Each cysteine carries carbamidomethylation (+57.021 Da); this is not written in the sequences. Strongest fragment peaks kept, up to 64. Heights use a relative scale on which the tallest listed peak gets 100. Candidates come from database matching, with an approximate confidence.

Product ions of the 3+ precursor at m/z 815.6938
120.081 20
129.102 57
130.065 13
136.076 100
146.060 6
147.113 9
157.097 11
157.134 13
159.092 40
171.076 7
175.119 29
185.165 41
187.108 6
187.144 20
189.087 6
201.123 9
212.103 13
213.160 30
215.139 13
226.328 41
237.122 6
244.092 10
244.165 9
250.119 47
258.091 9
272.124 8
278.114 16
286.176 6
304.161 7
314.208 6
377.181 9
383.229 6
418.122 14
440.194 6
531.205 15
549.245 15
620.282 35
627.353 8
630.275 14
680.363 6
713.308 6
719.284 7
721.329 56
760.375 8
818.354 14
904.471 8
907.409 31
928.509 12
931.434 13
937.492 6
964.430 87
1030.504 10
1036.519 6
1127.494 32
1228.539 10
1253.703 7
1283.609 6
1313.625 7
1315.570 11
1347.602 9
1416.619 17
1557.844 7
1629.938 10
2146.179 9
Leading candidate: NYVDQYSEVAVQM(ox)MMHMQPK
Certainty: 0.35
Could also be: NYVDQYSEVAVQMM(ox)MHMQPK, 0.20; NYVDQYSEVAVQMMMHM(ox)QPK, 0.15; NYVDQYSEVAVQMMM(ox)HMQPK, 0.15
Localization is not certain.
Species: Rattus norvegicus
Labelled peaks under the best match:
* 147.113 = y1 +K
* 244.165 = y2 +P
* 1347.602 = y11
* 278.114 = b2 +NY
* 377.181 = b3 +V
* 129.102 = y1-H2O
* 630.275 = y10-NH3++
* 1283.609 = y11-CH4SO
* 250.119 = a2
* 136.076 = imm Y
Looks chimeric with: LVTSPCCIVTSTYGWTANMER, charge 3, m/z 816.04; its peaks: y1 175.119, b2 213.160, y2 304.161, b3 314.208, y4 549.245, y5 620.282, y6 721.329, b7 818.354, y7 907.409, b8 931.434, y8 964.430, b9 1030.504, y9 1127.494, y10 1228.539, y11 1315.570, y12 1416.619

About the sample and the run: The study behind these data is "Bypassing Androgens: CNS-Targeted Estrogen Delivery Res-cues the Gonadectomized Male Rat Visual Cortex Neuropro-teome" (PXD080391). Origin (species): Rattus norvegicus. Sample conditions: strain: Brown Norway; material: visual cortex. Enzyme: trypsin. What were the spectra measured on? Orbitrap Exploris 480.